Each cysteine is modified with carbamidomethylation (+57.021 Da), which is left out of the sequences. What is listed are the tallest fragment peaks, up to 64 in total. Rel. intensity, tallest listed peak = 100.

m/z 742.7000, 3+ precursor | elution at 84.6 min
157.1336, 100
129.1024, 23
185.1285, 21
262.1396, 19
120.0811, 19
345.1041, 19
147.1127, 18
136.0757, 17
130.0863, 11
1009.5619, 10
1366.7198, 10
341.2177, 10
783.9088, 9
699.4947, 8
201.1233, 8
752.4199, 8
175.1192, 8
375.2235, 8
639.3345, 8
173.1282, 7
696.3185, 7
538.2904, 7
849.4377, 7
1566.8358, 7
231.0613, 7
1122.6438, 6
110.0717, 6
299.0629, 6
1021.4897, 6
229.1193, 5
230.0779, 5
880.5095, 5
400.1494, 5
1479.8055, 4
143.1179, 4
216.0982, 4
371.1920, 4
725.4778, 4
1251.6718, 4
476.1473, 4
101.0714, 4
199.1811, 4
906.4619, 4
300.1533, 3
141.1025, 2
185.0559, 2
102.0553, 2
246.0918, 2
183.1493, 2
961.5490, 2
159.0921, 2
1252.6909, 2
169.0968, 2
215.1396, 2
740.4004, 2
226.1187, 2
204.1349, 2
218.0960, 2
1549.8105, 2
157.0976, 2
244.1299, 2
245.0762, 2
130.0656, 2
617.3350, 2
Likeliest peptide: AIDDNMSLDEIEKLTYIDK
Estimated probability: 0.99
Close rivals: none close
Molecular formula: C96H156N22O36S
Monoisotopic mass: 2225.0773 Da
Precursor error: +0.4 ppm
Share of listed intensity explained: 77%
Cleavages seen: 17 of 18
Protein: Carbamoyl-phosphate synthase [ammonia], mitochondrial (CPS1, P31327)
Order taken from the database: A1-I2
Assignments: 157.1336 = a2 | 129.1024 = y1-H2O | 185.1285 = b2 | 262.1396 = y2 | 345.1041 = internal-DDN | 147.1127 = y1 | 136.0757 = imm Y | 130.0863 = y1-NH3 | 1009.5619 = y8 | 1366.7198 = y11 | 783.9088 = y13²⁺ | 201.1233 = internal-SL | 752.4199 = y6 | 375.2235 = y3 | 639.3345 = y5 | 173.1282 = internal-SL-CO | 538.2904 = y4 | 849.4377 = y14²⁺ | 1566.8358 = y13 | 231.0613 = internal-DD | 1122.6438 = y9 | 1021.4897 = y17²⁺ | 229.1193 = internal-ID | 230.0779 = internal-DN | 880.5095 = y7 | 1479.8055 = y12 | 1251.6718 = y10 | 476.1473 = internal-DDNM | 906.4619 = y15²⁺ | 300.1533 = b3 | 102.0553 = imm E | 246.0918 = internal-NM | 215.1396 = internal-LT | 740.4004 = y12²⁺ | 218.0960 = internal-NM-CO | 1549.8105 = y13-NH3 | 244.1299 = y2-H2O | 245.0762 = internal-DE | 617.3350 = y10-H2O²⁺

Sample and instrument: Derived from Homo sapiens. Digestion of the proteins employed trypsin. Which fragmentation method? HCD.